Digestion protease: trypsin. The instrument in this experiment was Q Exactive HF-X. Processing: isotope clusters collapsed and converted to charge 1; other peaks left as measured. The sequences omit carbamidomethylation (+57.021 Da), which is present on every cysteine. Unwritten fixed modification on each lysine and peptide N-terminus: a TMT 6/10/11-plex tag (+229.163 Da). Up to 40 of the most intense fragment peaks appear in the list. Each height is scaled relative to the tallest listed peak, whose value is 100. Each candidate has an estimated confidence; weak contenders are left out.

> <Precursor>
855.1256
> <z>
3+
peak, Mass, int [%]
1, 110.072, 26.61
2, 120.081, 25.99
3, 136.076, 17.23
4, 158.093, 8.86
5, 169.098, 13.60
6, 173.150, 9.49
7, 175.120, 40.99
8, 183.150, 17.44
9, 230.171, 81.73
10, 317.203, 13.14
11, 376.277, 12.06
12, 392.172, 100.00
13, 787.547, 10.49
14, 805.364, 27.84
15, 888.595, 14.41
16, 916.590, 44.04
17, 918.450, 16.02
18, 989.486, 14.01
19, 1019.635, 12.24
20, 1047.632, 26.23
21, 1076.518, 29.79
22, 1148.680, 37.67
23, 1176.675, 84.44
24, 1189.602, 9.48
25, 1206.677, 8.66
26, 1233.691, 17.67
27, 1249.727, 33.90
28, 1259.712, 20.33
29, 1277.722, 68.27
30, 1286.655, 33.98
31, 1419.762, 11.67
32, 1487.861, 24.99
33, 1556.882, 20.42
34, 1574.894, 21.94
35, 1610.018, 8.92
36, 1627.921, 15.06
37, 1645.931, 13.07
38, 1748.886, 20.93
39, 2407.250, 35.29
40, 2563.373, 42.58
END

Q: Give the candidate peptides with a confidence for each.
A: SLKEMETPLSALGIQDGCR (confidence 0.99)

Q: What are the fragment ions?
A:
| m/z | ion |
|---|---|
| 392.17 | y3 |
| 1176.68 | b6 |
| 230.17 | cleaved tag |
| 1277.72 | b7 |
| 916.59 | b4 |
| 2563.37 | prec |
| 175.12 | y1 |
| 1148.68 | a6 |
| 1286.66 | y12 |
| 1249.73 | a7 |
| 1076.52 | y10 |
| 805.36 | y7 |
| 1047.63 | b5 |
| 1487.86 | b9 |
| 1574.89 | b10 |
| 1556.88 | b10-H2O |
| 1259.71 | b7-H2O |
| 918.45 | y8 |
| 1627.92 | b11-H2O |
| 888.60 | a4 |
| 989.49 | y9 |
| 317.20 | b1 |
| 1645.93 | b11 |
| 1019.64 | a5 |
| 787.55 | b3 |
| 1189.60 | y11 |
| 158.09 | y1-NH3 |